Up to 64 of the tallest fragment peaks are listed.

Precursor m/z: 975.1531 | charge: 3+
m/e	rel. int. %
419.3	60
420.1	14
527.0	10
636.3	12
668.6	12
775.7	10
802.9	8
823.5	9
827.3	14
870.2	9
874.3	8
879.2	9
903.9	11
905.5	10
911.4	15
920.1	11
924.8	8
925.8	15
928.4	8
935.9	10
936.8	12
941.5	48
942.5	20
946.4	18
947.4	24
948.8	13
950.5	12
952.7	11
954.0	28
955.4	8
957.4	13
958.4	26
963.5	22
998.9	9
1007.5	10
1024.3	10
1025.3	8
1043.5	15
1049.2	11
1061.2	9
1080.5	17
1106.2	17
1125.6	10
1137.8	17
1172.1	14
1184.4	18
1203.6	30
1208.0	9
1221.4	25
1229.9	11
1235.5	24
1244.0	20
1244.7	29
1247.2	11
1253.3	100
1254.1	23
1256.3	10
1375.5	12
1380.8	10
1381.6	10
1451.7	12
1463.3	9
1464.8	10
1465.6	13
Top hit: SLLVWDLTNPIQATQDSSSEYGVPFR (confidence 90%)
Modifications: none | Molecular formula: C131H199N33O43 | Precursor mass error: -0.8 ppm | Intensity explained: 31% | Cleavages seen: 9 of 25 | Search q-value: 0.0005 | Observed mass: 2922.437 Da
Fragment ions: 419.3 -> y3 | 941.5 -> y17²⁺ | 998.9 -> y18²⁺ | 1049.2 -> y19²⁺ | 1256.3 -> y22²⁺ | 928.4 -> b8 | 1380.8 -> b12 | 1451.7 -> b13 | 1203.6 -> b22²⁺ | 1253.3 -> b23²⁺ | 1375.5 -> b25²⁺ | 420.1 -> y3 isotope

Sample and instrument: Digestion was done with trypsin. Fragmentation = CID. Fragment m/z values are accurate only to about 0.5.